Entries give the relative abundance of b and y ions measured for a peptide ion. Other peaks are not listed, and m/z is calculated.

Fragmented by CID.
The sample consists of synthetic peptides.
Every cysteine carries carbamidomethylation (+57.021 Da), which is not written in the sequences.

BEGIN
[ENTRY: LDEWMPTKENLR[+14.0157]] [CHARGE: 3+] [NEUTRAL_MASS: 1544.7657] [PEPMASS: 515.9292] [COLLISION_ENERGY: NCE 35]
| M/Z | Intensity | assignment |
| :-: | :-: | :-: |
| 189.135 | 4 | y1 |
| 229.118 | 21 | b2 |
| 302.219 | 2 | y2 |
| 337.203 | 2 | y5^2 |
| 358.161 | 6 | b3 |
| 387.727 | 2 | y6^2 |
| 416.262 | 2 | y3 |
| 436.253 | 46 | y7^2 |
| 501.774 | 43 | y8^2 |
| 544.240 | 6 | b4 |
| 545.304 | 3 | y4 |
| 594.813 | 53 | y9^2 |
| 622.784 | 2 | b10^2 |
| 659.335 | 100 | y10^2 |
| 673.399 | 2 | y5 |
| 675.281 | 5 | b5 |
| 716.848 | 51 | y11^2 |
| 871.500 | 2 | y7 |
END

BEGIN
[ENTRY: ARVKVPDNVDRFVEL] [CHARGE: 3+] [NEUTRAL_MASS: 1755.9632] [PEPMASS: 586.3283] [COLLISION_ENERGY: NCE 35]
| M/Z | Intensity | assignment |
| :-: | :-: | :-: |
| 261.145 | 1 | y2 |
| 277.692 | 1 | b5^2 |
| 326.219 | 1 | b6^2 |
| 327.214 | 3 | b3 |
| 360.213 | 2 | y3 |
| 383.732 | 26 | b7^2 |
| 440.754 | 4 | b8^2 |
| 455.309 | 7 | b4 |
| 490.288 | 20 | b9^2 |
| 547.801 | 5 | b10^2 |
| 554.377 | 17 | b5 |
| 602.304 | 7 | y10^2 |
| 625.852 | 3 | b11^2 |
| 651.430 | 2 | b6 |
| 663.382 | 7 | y5 |
| 699.386 | 13 | b12^2 |
| 748.920 | 71 | b13^2 |
| 765.420 | 3 | y13^2 |
| 766.457 | 5 | b7 |
| 778.409 | 23 | y6 |
| 813.442 | 100 | b14^2 |
| 877.478 | 7 | y7 |
| 991.521 | 14 | y8 |
| 1094.595 | 1 | b10 |
| 1106.548 | 2 | y9 |
END

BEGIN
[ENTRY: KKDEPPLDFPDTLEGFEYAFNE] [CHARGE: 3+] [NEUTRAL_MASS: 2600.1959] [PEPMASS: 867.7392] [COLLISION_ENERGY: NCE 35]
| M/Z | Intensity | assignment |
| :-: | :-: | :-: |
| 262.103 | 5 | y2 |
| 404.732 | 2 | b7^2 |
| 409.172 | 4 | y3 |
| 462.245 | 10 | b8^2 |
| 480.209 | 2 | y4 |
| 501.267 | 2 | b4 |
| 535.779 | 10 | b9^2 |
| 584.306 | 1 | b10^2 |
| 641.819 | 4 | b11^2 |
| 643.272 | 4 | y5 |
| 692.343 | 3 | b12^2 |
| 748.885 | 11 | b13^2 |
| 772.315 | 3 | y6 |
| 808.456 | 2 | b7 |
| 813.406 | 23 | b14^2 |
| 841.917 | 3 | b15^2 |
| 915.451 | 10 | b16^2 |
| 923.483 | 4 | b8 |
| 976.405 | 4 | y8 |
| 979.973 | 21 | b17^2 |
| 1061.504 | 29 | b18^2 |
| 1070.552 | 2 | b9 |
| 1097.023 | 81 | b19^2 |
| 1105.447 | 3 | y9 |
| 1170.557 | 100 | b20^2 |
| 1218.531 | 3 | y10 |
| 1227.579 | 41 | b21^2 |
| 1531.659 | 5 | y13 |
| 1678.727 | 2 | y14 |
END

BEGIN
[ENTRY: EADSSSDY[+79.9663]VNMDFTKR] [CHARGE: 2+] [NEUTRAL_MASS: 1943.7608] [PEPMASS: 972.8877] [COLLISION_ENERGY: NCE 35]
| M/Z | Intensity | assignment |
| :-: | :-: | :-: |
| 303.214 | 5 | y2 |
| 404.262 | 21 | y3 |
| 490.178 | 1 | b5 |
| 505.758 | 2 | y8^2 |
| 551.330 | 100 | y4 |
| 577.210 | 1 | b6 |
| 627.273 | 24 | y9^2 |
| 666.357 | 73 | y5 |
| 684.786 | 6 | y10^2 |
| 692.237 | 8 | b7 |
| 728.302 | 37 | y11^2 |
| 771.818 | 36 | y12^2 |
| 797.397 | 43 | y6 |
| 815.334 | 99 | y13^2 |
| 872.848 | 55 | y14^2 |
| 908.366 | 16 | y15^2 |
| 911.440 | 81 | y7 |
| 935.267 | 6 | b8 |
| 1010.509 | 35 | y8 |
| 1034.335 | 9 | b9 |
| 1148.378 | 4 | b10 |
| 1253.538 | 45 | y9 |
| 1279.418 | 6 | b11 |
| 1368.565 | 14 | y10 |
| 1394.445 | 13 | b12 |
| 1455.597 | 17 | y11 |
| 1541.514 | 2 | b13 |
| 1542.629 | 4 | y12 |
| 1770.656 | 3 | b15 |
END

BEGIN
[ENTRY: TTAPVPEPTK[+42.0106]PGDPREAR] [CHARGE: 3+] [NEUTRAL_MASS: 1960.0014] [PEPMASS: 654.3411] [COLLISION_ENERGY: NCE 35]
| M/Z | Intensity | assignment |
| :-: | :-: | :-: |
| 246.156 | 1 | y2 |
| 274.140 | 2 | b3 |
| 314.680 | 14 | y5^2 |
| 371.193 | 2 | b4 |
| 449.230 | 3 | y8^2 |
| 470.261 | 12 | b5 |
| 531.300 | 1 | y4 |
| 532.785 | 3 | b10^2 |
| 534.283 | 2 | y9^2 |
| 567.314 | 2 | b6 |
| 581.311 | 2 | b11^2 |
| 584.807 | 1 | y10^2 |
| 609.822 | 5 | b12^2 |
| 628.353 | 9 | y5 |
| 633.333 | 23 | y11^2 |
| 696.356 | 3 | b7 |
| 697.855 | 1 | y12^2 |
| 746.381 | 100 | y13^2 |
| 793.409 | 8 | b8 |
| 793.912 | 2 | b15^2 |
| 795.915 | 4 | y14^2 |
| 800.401 | 1 | y7 |
| 844.442 | 75 | y15^2 |
| 858.434 | 3 | b16^2 |
| 879.960 | 18 | y16^2 |
| 894.457 | 1 | b9 |
| 897.454 | 1 | y8 |
| 930.484 | 1 | y17^2 |
| 1064.562 | 1 | b10 |
| 1161.615 | 2 | b11 |
| 1333.663 | 2 | b13 |
END

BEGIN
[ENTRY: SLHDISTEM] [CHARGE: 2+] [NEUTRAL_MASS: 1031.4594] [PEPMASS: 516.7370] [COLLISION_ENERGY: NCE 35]
| M/Z | Intensity | assignment |
| :-: | :-: | :-: |
| 150.058 | 13 | y1 |
| 201.123 | 1 | b2 |
| 279.101 | 11 | y2 |
| 338.182 | 2 | b3 |
| 377.690 | 7 | b7^2 |
| 380.149 | 8 | y3 |
| 442.211 | 34 | b8^2 |
| 453.209 | 5 | b4 |
| 467.181 | 14 | y4 |
| 566.293 | 30 | b5 |
| 580.265 | 1 | y5 |
| 653.325 | 17 | b6 |
| 695.292 | 2 | y6 |
| 754.373 | 21 | b7 |
| 832.351 | 2 | y7 |
| 883.416 | 100 | b8 |
END

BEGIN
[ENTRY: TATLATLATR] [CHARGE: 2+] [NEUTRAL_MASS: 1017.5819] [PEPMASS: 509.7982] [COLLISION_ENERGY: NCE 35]
| M/Z | Intensity | assignment |
| :-: | :-: | :-: |
| 173.092 | 15 | b2 |
| 274.140 | 15 | b3 |
| 276.167 | 38 | y2 |
| 347.204 | 69 | y3 |
| 387.224 | 23 | b4 |
| 423.756 | 54 | y8^2 |
| 458.261 | 46 | b5 |
| 459.274 | 8 | y9^2 |
| 460.288 | 38 | y4 |
| 559.309 | 15 | b6 |
| 561.336 | 92 | y5 |
| 632.373 | 100 | y6 |
| 672.393 | 31 | b7 |
| 743.430 | 23 | b8 |
| 745.457 | 46 | y7 |
| 844.477 | 8 | b9 |
| 846.504 | 92 | y8 |
END

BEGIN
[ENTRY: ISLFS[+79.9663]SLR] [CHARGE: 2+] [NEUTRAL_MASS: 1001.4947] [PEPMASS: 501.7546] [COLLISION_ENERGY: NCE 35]
| M/Z | Intensity | assignment |
| :-: | :-: | :-: |
| 175.119 | 8 | y1 |
| 201.123 | 35 | b2 |
| 271.620 | 3 | y4^2 |
| 288.203 | 19 | y2 |
| 314.207 | 19 | b3 |
| 345.155 | 3 | y5^2 |
| 375.235 | 4 | y3 |
| 401.697 | 64 | y6^2 |
| 445.213 | 14 | y7^2 |
| 461.276 | 27 | b4 |
| 542.233 | 60 | y4 |
| 689.302 | 100 | y5 |
| 715.306 | 3 | b6 |
| 802.386 | 99 | y6 |
| 828.390 | 3 | b7 |
| 889.418 | 25 | y7 |
END